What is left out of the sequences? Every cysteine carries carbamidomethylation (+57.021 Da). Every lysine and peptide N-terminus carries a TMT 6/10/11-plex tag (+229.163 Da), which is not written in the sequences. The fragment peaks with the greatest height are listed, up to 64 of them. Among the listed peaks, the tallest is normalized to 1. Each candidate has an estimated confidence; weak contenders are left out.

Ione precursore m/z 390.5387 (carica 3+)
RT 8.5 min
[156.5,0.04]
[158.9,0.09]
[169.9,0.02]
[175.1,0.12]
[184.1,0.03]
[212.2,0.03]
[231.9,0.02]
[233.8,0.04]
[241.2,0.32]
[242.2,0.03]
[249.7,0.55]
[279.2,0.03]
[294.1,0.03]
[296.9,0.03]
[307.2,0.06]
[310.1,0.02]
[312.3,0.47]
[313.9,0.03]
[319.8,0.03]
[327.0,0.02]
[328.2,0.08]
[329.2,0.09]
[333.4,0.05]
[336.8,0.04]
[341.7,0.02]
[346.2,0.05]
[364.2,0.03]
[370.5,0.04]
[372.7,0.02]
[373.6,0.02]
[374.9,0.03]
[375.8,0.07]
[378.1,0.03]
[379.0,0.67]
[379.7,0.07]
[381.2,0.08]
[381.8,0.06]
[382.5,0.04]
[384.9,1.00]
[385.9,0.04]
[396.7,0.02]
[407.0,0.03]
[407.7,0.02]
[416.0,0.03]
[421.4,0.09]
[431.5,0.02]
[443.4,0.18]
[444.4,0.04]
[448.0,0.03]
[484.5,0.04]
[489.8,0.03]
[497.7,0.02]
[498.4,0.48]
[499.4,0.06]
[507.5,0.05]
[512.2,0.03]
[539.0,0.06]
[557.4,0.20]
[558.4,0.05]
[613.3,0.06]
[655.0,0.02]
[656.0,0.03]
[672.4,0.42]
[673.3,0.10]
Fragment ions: y1 175.1 | y2 312.3 | y3²⁺ 249.7 | y4 613.3 | y5²⁺ 364.2 | y6²⁺ 421.4 | b1 329.2 | b2 443.4 | b3 557.4 | b4 672.4 | y3 or b6²⁺ 498.4 | p-H2O³⁺ 384.9 | immonium W 158.9 | b2 isotope 444.4 | b3 isotope 558.4 | b4 isotope 673.3
First choice: VNNDWHR - confident
Chemical formula: C48[13C]4H77N16[15N]O14
Bonds covered: 6 of 6
Protein's organism: Mus musculus

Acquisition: Species listed for the study: Homo sapiens and Mus musculus. Sample conditions: material: sorted blood reticulocytes; method: TMT multiplexed, SPS-MS3 with FAIMS; fraction: BPRP fraction 01. The digesting enzyme was trypsin. Spectra were acquired by CID fragmentation. Fragment masses are of low resolution, good to about 0.5 m/z.